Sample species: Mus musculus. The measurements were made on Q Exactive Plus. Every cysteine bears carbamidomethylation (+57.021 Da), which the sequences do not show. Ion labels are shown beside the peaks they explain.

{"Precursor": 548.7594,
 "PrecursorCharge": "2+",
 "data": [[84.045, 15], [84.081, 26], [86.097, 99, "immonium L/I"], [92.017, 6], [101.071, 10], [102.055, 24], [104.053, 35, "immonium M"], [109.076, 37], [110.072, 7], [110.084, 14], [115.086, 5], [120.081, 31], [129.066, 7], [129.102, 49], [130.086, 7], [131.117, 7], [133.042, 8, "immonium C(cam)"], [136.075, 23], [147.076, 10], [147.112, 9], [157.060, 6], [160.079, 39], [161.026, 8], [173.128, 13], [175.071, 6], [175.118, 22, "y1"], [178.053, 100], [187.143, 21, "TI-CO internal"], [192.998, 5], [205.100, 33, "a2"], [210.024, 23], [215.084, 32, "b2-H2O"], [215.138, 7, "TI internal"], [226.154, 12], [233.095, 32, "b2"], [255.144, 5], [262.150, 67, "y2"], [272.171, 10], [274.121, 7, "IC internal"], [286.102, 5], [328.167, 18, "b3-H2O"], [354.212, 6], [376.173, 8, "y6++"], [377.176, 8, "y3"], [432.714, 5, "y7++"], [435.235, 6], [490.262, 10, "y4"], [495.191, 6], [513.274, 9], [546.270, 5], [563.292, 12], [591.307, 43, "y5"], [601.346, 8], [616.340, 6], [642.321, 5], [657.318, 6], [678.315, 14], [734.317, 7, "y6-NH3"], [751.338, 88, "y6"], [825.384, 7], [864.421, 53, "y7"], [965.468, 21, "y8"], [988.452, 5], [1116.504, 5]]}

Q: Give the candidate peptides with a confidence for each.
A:
- MTICTLDSR: almost certain

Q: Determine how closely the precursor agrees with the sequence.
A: We calculate m/z 548.7599, so the error is -0.9 ppm.

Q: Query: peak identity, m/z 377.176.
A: mz=377.176; ion=y3; description=the last 3 residues (DSR), charge 1+